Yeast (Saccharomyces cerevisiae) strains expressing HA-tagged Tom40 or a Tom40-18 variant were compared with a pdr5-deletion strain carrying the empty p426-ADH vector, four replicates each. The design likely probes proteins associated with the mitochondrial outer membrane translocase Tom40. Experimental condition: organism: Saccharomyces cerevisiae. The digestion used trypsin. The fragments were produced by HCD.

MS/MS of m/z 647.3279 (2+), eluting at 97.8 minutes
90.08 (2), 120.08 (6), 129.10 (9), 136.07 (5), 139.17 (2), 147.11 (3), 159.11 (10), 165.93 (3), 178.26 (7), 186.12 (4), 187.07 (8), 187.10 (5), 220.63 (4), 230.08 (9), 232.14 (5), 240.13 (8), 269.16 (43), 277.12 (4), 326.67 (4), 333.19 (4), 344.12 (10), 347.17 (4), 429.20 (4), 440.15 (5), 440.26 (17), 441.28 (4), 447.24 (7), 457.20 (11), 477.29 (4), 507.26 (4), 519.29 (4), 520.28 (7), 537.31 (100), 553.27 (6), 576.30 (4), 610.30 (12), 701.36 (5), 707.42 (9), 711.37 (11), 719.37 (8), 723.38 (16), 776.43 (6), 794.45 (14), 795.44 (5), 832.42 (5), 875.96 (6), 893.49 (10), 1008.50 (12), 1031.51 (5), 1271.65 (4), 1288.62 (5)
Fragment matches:
  129.10 y1-H2O
  136.07 imm(Y)
  147.11 y1
  187.07 b2
  333.19 y2
  447.24 y3
  553.27 b6-H2O
  610.30 y4
  723.38 y5
  893.49 y7
  1008.50 y8
Candidates:
1) EGVDGLLYNWK (confident)
PTMs: none
Molecular formula: C60H88N14O18
Theoretical neutral mass: 1292.6401 Da
Precursor mass error: +0.9 ppm
Intensity explained: 19%
Bonds covered: 8 of 10
Observed mass: 1292.641 Da